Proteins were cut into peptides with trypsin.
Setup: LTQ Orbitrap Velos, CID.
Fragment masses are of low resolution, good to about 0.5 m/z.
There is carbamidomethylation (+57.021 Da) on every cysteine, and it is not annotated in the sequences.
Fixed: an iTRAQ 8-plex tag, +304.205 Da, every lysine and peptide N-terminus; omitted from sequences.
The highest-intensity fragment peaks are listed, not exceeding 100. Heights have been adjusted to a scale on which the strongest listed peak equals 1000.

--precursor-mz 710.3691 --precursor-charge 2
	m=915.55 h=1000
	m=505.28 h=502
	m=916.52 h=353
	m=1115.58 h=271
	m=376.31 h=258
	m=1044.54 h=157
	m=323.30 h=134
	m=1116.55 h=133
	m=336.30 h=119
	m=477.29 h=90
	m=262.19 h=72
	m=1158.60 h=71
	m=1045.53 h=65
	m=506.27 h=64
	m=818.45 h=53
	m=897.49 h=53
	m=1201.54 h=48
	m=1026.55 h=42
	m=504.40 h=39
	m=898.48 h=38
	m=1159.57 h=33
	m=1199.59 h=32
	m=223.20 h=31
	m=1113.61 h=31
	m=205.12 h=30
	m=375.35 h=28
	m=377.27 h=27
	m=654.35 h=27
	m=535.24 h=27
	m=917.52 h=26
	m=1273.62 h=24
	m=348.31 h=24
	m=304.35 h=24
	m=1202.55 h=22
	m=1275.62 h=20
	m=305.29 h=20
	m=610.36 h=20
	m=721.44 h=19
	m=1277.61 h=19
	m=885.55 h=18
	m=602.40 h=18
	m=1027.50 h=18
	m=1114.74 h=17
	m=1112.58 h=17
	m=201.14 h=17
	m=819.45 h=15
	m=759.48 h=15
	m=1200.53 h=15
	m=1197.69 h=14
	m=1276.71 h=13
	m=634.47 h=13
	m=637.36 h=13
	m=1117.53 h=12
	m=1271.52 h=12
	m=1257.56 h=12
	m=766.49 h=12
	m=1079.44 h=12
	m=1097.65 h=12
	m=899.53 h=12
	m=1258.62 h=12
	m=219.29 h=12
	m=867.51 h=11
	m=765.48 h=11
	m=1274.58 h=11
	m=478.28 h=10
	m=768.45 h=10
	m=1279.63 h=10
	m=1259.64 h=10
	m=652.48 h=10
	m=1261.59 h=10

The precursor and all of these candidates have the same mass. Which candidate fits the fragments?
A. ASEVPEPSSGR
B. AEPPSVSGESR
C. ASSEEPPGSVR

The answer is B.

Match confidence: 99%
Assigned peaks: 262.19 is y2, 535.24 is y5, 818.45 is y8, 915.55 is y9, 1044.54 is y10, 376.31 is b1, 505.28 is b2, 885.55 is b6, 1158.60 is b9, 897.49 is y9-H2O, 1026.55 is y10-H2O, 348.31 is a1, 477.29 is a2, 377.27 is b1 iso1, 506.27 is b2 iso1, 819.45 is y8 iso1, 916.52 is y9 iso1, 1045.53 is y10 iso1, 1159.57 is b9 iso1